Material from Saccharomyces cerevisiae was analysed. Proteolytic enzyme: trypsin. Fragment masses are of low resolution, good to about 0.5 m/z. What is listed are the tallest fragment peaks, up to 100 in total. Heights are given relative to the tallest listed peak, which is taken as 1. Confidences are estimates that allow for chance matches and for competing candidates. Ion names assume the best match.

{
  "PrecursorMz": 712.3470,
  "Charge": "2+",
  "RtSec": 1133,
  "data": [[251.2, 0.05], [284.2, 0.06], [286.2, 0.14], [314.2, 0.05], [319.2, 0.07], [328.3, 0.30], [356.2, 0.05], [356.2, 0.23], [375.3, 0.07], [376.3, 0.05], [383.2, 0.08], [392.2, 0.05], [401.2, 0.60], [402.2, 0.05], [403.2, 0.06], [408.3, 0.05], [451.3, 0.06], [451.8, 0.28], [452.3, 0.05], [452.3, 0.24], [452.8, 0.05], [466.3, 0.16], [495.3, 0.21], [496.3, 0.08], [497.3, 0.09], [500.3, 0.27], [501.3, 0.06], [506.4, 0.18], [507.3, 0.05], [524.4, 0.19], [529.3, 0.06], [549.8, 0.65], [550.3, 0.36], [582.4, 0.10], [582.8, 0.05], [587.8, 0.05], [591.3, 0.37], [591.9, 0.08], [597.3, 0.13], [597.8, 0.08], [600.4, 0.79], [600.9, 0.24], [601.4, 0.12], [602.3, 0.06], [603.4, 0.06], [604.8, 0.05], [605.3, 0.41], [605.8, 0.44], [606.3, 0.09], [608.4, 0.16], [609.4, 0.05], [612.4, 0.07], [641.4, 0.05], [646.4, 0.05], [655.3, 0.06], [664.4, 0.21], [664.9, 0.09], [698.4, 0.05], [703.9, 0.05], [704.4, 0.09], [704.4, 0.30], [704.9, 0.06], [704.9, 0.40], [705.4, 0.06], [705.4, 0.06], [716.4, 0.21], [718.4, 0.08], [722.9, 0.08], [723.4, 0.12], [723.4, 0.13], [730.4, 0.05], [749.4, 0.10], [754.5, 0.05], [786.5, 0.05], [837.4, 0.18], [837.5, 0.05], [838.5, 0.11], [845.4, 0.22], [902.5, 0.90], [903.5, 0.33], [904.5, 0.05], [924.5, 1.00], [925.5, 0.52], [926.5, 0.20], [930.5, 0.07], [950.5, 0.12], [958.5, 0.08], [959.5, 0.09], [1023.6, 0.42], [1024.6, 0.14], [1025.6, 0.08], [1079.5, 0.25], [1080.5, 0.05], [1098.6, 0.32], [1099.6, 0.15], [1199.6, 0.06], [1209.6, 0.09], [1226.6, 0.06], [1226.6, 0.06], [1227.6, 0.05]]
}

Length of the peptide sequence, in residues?
The peptide is 12 residues long.

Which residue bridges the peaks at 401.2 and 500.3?
Gap of 99.1 observed, consistent with residue mass 99.1 for valine (V).

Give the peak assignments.
y_3: 408.3
y_4: 495.3
y_5: 608.4
y_6: 723.4
y_7: 837.4
y_8: 924.5
y_9: 1023.6
y_10: 1209.6
y_10^2: 605.3
b_3: 401.2
b_4: 500.3
y_5-NH3: 591.3
b_3-H2O: 383.2
b_3 iso1: 402.2
y_4 iso1: 496.3
b_4 iso1: 501.3
y_5 iso1: 609.4
y_8 iso1: 925.5
y_9 iso1: 1024.6

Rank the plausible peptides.
DVWVSNDLSNFK 0.99

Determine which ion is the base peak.
Identity of m/z 924.5: y_8 - the last 8 residues (SNDLSNFK), charge 1+.

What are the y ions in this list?
y3, y4, y5, y6, y7, y8, y9 and y10.

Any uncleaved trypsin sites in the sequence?
No missed cleavages.